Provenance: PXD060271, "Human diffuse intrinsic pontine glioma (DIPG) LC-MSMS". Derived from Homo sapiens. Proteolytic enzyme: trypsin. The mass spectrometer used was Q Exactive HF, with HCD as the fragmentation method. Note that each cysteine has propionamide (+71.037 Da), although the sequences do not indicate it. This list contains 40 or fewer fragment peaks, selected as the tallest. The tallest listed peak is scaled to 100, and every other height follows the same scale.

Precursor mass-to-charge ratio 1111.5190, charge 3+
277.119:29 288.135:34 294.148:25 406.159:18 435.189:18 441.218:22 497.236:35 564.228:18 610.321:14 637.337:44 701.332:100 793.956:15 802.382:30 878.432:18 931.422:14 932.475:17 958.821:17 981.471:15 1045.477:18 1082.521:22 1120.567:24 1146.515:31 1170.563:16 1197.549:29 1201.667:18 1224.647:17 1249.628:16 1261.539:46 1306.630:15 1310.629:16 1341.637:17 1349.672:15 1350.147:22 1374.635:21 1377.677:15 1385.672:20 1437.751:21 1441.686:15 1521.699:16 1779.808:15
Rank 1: ASFEEASNQLINHIEQFLDTNETPYFM[Oxidation]K, 90%
Modified residues: oxidation on M27
Elemental formula: C148H218N36O50S
Error: +0.3 ppm
Bond coverage: 13 of 27
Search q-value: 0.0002
From protein: X-ray repair cross-complementing protein 5 (XRCC5, P13010)
Position in protein: 607-634
Measured neutral mass: 3331.535 Da
Residues whose order the peaks leave open: A1-E4, A6-H13, I14-Q16, P24-Y25, M27-K28
Identified fragments:
277.119 29 y2-NH3
288.135 34 b3-H2O
294.148 25 y2
406.159 18 internal-FEE
435.189 18 b4
441.218 22 y3
497.236 35 none
564.228 18 b5
610.321 14 none
637.337 44 y5-CH4SO
701.332 100 y5
793.956 15 none
802.382 30 y6
878.432 18 none
931.422 14 y7
932.475 17 none
958.821 17 none
981.471 15 y8-CH4SO
1045.477 18 y8
1082.521 22 y9-CH4SO
1120.567 24 none
1146.515 31 y9
1170.563 16 none
1197.549 29 y10-CH4SO
1201.667 18 none
1224.647 17 none
1249.628 16 none
1261.539 46 y10
1306.630 15 none
1310.629 16 y11-CH4SO
1341.637 17 none
1349.672 15 none
1350.147 22 none
1374.635 21 y11
1377.677 15 none
1385.672 20 none
1437.751 21 none
1441.686 15 b13
1521.699 16 y12
1779.808 15 none